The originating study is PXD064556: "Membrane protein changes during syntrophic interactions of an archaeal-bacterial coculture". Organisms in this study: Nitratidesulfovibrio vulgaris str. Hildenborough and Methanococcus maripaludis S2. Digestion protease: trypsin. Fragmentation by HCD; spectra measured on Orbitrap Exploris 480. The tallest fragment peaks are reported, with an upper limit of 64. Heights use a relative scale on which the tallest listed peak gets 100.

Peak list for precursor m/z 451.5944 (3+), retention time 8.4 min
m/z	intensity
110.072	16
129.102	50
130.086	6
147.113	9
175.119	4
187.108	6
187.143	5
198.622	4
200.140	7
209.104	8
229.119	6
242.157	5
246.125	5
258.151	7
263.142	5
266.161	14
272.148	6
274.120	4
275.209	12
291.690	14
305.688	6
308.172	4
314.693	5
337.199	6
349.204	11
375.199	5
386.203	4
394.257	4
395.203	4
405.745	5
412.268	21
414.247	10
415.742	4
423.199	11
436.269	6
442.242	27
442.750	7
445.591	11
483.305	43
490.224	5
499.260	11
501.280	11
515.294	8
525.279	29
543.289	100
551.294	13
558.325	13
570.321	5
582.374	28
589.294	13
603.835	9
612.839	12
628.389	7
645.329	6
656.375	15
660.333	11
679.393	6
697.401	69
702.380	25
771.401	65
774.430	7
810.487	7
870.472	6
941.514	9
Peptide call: ERGVTIDVAHKK
P(correct): 99%
Monoisotopic mass: 1351.7572 Da
Cleavages seen: 8 of 11
Source protein: Elongation factor 1-alpha (tuf, Q6LXI1)
Location: 68-79
Observed mass: 1351.761 Da
Residues the ladder does not order: E1-V4
Labelled peaks: y1 (147.11), y2 (275.21), y3 (412.27), y4 (483.31), y4++ (242.16), y5 (582.37), y5++ (291.69), y6 (697.40), y6++ (349.20), y7 (810.49), y7++ (405.75), b4 (442.24), b5 (543.29), b5++ (272.15), b6 (656.38), b7 (771.40), b7++ (386.20), b8 (870.47), b9 (941.51), b11++ (603.84), y1-H2O (129.10), y1-NH3 (130.09), y3-H2O (394.26), y6-H2O (679.39), b5-H2O (525.28), b5-H2O++ (263.14), a4 (414.25), a5 (515.29), parent-H2O+++ (445.59), int(AH) (209.10), int(ID) (229.12), int(HK) (266.16), int(VAH) (308.17), int(AHK) (337.20), int(DVAH) (423.20), int(VAHK) (436.27), Imm-H (110.07)